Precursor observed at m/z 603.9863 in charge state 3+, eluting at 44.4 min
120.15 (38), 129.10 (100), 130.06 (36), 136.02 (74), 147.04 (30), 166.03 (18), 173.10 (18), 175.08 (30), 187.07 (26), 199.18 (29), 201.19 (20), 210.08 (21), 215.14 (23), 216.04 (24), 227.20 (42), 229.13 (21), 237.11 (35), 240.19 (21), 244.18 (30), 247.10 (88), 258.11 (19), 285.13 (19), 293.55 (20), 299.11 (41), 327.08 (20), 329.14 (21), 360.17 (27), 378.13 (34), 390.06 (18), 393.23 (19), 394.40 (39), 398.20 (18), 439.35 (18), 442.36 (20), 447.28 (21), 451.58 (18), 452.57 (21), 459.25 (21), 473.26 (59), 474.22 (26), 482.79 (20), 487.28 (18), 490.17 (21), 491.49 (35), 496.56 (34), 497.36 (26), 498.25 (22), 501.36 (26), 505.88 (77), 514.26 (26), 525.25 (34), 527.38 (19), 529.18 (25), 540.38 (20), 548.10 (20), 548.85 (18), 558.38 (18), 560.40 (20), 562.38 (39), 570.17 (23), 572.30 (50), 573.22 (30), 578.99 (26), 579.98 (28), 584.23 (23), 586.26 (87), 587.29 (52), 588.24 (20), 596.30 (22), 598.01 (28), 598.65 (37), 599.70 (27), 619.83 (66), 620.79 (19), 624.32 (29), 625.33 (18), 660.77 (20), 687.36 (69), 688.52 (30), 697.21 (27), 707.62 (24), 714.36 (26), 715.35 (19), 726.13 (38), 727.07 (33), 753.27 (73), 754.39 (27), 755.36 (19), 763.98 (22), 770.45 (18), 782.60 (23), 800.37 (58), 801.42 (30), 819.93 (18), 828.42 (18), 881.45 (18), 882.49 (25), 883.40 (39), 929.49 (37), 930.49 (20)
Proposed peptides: {"(pyro)-QRQEVEKELDVLQGR": "99%"}
Elemental formula: C76H128N24O27 | Calculated mass: 1808.9381 Da | Matched intensity: 30% | Bonds covered: 10 of 14 | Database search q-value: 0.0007 | From protein: Neuronal pentraxin receptor (NPTXR, O95502) | Residues: 263-277 | Neutral mass: 1808.937 Da
Interpreted peaks: 505.88 (b8++), 753.27 (b6), 687.36 (y6), 619.83 (b10++), 473.26 (y4), 800.37 (y7), 572.30 (y5), 562.38 (b9++), 726.13 (b12++), 929.49 (y8), 237.11 (y4++), 378.13 (b3-H2O), 525.25 (b4), 801.42 (y7 isotope), 175.08 (y1), 688.52 (y6 isotope), 624.32 (b5), 360.17 (y3), 754.39 (b6 isotope), 529.18 (y9++), 596.30 (a5), 930.49 (y8 isotope), 881.45 (b7)

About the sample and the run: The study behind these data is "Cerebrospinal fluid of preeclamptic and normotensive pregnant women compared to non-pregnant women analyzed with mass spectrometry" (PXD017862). Sample from Homo sapiens. Conditions of this sample: material: cerebrospinal fluid. The proteins were cleaved with trypsin. The instrument was Orbitrap Fusion Lumos, and the fragmentation method was HCD. Fragments were measured at unit resolution, so match them within 0.5 m/z.